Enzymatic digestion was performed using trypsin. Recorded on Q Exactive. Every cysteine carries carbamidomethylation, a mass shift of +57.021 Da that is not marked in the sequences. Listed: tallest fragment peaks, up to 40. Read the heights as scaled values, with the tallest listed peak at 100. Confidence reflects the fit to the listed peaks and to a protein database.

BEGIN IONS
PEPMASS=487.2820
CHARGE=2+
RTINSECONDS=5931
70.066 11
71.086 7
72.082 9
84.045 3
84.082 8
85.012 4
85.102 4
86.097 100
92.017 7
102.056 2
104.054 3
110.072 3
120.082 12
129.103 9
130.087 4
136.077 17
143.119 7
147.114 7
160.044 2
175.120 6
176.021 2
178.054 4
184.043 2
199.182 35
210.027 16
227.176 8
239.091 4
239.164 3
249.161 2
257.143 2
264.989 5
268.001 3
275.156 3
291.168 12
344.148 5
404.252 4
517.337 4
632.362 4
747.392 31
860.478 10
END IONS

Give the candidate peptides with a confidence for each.
1. LLDDLLGSK (secure)

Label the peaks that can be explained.
84.082 → immonium K-NH3
86.097 → immonium L/I
129.103 → y1-H2O
130.087 → y1-NH3
147.114 → y1
199.182 → a2
227.176 → b2
291.168 → y3
344.148 → int. LDD
404.252 → y4
517.337 → y5
632.362 → y6
747.392 → y7
860.478 → y8

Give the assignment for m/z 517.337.
m/z 517.337 represents y5, namely the last 5 residues (LLGSK), charge 1+.

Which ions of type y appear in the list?
y1, y3, y4, y5, y6, y7 and y8.

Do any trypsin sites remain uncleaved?
No missed sites.